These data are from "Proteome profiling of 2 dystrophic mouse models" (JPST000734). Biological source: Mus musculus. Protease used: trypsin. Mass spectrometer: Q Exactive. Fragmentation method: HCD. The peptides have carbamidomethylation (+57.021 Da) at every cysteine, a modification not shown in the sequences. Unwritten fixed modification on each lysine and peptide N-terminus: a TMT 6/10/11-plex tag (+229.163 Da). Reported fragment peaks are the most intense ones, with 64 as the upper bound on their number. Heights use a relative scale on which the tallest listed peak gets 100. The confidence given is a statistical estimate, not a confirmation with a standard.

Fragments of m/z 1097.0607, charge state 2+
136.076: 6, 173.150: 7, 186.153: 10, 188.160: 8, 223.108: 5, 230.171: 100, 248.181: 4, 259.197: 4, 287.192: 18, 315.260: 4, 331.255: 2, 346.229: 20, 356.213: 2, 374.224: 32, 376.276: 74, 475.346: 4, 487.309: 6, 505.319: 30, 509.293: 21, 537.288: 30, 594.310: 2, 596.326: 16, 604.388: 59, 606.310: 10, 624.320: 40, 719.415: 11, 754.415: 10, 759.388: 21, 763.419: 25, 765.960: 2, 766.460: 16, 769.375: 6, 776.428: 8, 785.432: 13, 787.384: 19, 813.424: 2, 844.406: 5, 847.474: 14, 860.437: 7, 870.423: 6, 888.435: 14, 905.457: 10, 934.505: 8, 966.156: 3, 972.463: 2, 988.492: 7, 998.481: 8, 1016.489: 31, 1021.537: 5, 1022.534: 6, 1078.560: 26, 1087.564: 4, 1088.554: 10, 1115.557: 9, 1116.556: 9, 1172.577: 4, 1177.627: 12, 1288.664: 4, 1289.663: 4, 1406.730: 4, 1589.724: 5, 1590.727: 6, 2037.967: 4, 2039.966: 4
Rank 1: GSYSYTQVGSSGADVEK
Conf.: 99%
Molecular formula: C89[13C]8H151N21[15N]2O34
Precursor error: +3.0 ppm
Share of listed intensity explained: 83%
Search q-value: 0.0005
Source protein: Spermine oxidase (Smox, Q99K82)
Organism: Mus musculus
Neutral mass: 2192.107 Da
Residues the ladder does not order: G12-A13
Peak annotations: 136.076 (Imm-Y), 230.171 (intact tag), 259.197 (a1), 287.192 (b1), 346.229 (a2), 356.213 (b2-H2O), 374.224 (b2), 376.276 (y1), 487.309 (y2-H2O), 505.319 (y2), 509.293 (a3), 537.288 (b3), 596.326 (a4), 604.388 (y3), 606.310 (b4-H2O), 624.320 (b4), 719.415 (y4), 759.388 (a5), 769.375 (b5-H2O), 787.384 (b5), 847.474 (y6), 860.437 (a6), 870.423 (b6-H2O), 888.435 (b6), 934.505 (y7), 988.492 (a7), 998.481 (b7-H2O), 1016.489 (b7), 1021.537 (y8), 1022.534 (y8+i), 1078.560 (y9), 1087.564 (a8), 1088.554 (precursor-NH3^2), 1115.557 (b8), 1116.556 (b8+i), 1172.577 (b9), 1177.627 (y10), 1288.664 (y11-NH3), 1289.663 (y11-NH3+i), 1406.730 (y12), 1589.724 (b14), 1590.727 (b14+i)